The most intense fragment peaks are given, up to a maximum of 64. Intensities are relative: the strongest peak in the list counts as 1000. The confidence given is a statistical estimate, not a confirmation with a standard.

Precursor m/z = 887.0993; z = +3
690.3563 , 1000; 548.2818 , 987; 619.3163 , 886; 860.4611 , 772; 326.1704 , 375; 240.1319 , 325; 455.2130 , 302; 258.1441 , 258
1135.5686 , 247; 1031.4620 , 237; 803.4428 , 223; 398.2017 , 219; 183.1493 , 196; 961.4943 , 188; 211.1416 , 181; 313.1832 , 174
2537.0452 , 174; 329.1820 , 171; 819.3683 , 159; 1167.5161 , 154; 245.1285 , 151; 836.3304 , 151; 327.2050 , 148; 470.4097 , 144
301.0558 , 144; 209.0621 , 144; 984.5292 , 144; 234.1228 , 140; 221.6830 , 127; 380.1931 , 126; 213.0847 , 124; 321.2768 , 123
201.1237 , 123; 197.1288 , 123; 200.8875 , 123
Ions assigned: 548.2818 y_4, 619.3163 y_5, 690.3563 y_6, 803.4428 y_7, 860.4611 y_8, 1135.5686 y_11, 258.1441 b_3, 329.1820 b_4, 240.1319 b_3-H2O, 183.1493 int PL-CO, 201.1237 int SL, 211.1416 int PL, 245.1285 int PF, 326.1704 int PLD, 455.2130 int PLDE
Matches: {"GSLANPLDEITSYYSSTGLAAPFER": 0.90}
Modified residues: none | Elemental formula: C118H179N29O41 | Calculated monoisotopic mass: 2658.2813 Da | Precursor mass error: -2.0 ppm | Explained intensity: 67% | Cleavages seen: 8 of 24 | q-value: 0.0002 | Organism: Nitrospira moscoviensis | Observed mass: 2658.276 Da

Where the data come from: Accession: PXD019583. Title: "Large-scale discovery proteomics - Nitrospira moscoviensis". Taxonomy: Nitrospira moscoviensis. Digested with trypsin. Spectrometer: Q Exactive.